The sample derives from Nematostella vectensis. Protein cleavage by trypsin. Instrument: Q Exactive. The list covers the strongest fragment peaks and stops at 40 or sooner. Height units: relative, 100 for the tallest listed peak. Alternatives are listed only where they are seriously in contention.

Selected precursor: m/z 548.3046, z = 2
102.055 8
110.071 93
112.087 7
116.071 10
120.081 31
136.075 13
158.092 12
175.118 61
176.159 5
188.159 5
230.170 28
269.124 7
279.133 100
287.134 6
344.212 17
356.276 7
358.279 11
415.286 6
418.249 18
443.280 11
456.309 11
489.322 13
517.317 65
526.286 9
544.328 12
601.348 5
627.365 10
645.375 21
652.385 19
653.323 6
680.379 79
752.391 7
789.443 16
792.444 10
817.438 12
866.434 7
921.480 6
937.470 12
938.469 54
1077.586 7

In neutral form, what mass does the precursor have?
The calculation (m/z − 1.00728) × 2 returns 1094.595 Da.

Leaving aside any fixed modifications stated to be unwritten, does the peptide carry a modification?
Yes. Modification(s): a TMT 6/10/11-plex tag on the N-terminus.

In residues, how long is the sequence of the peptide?
Residue count: 7.

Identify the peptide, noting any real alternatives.
  (+229.16)-NVTTFER [0.99]

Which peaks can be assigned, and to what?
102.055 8 imm. E
110.071 93 none
112.087 7 imm. R-NH3
116.071 10 none
120.081 31 imm. F
136.075 13 none
158.092 12 y1-NH3
175.118 61 y1
176.159 5 none
188.159 5 none
230.170 28 cleaved tag
269.124 7 none
279.133 100 none
287.134 6 y2-NH3
344.212 17 b1
356.276 7 none
358.279 11 none
415.286 6 a2
418.249 18 none
443.280 11 b2
456.309 11 none
489.322 13 none
517.317 65 none
526.286 9 none
544.328 12 b3
601.348 5 none
627.365 10 b4-H2O
645.375 21 b4
652.385 19 none
653.323 6 y5
680.379 79 none
752.391 7 y6
789.443 16 none
792.444 10 b5
817.438 12 none
866.434 7 none
921.480 6 b6
937.470 12 none
938.469 54 none
1077.586 7 none

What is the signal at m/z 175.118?
At m/z 175.118: y1, corresponding to the last residue (R), charge 1+.